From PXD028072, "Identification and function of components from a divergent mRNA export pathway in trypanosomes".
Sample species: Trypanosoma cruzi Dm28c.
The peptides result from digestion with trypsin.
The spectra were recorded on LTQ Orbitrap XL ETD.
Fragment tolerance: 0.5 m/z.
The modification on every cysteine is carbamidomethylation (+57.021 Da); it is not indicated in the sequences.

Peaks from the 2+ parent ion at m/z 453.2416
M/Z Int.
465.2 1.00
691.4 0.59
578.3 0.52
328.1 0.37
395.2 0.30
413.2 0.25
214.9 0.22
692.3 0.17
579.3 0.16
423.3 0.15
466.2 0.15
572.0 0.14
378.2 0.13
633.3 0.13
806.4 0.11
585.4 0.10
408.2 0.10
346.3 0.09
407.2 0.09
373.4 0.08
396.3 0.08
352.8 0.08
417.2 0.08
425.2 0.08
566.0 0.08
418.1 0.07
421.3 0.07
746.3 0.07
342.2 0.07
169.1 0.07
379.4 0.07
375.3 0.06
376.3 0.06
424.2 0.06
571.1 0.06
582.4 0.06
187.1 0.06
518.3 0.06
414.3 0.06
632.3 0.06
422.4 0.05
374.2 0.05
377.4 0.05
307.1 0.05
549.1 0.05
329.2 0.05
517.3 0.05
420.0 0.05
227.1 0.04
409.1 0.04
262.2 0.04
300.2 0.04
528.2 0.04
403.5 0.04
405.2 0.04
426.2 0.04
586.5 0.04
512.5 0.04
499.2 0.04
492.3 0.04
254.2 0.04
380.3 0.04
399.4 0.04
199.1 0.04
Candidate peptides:
* VDLISACK (99%)
PTMs: only the fixed ones | Monoisotopic mass: 904.4688 Da | Precursor error: -0.2 ppm | Explained intensity: 57% | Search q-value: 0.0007 | From protein: N-acetylglucosamine-6-phosphate deacetylase-like protein (TCDM_01242, V5C012) | Species: Trypanosoma cruzi | Observed mass: 904.469 Da
Annotation: 307.1 y(2), 378.2 y(3), 465.2 y(4), 578.3 y(5), 691.4 y(6), 346.3 y(6)++, 806.4 y(7), 214.9 b(2), 328.1 b(3), 423.3 b(4)-H2O, 187.1 a(2), 300.2 a(3), 413.2 a(4), 424.2 b(4)-H2O iso1, 466.2 y(4) iso1, 579.3 y(5) iso1, 692.3 y(6) iso1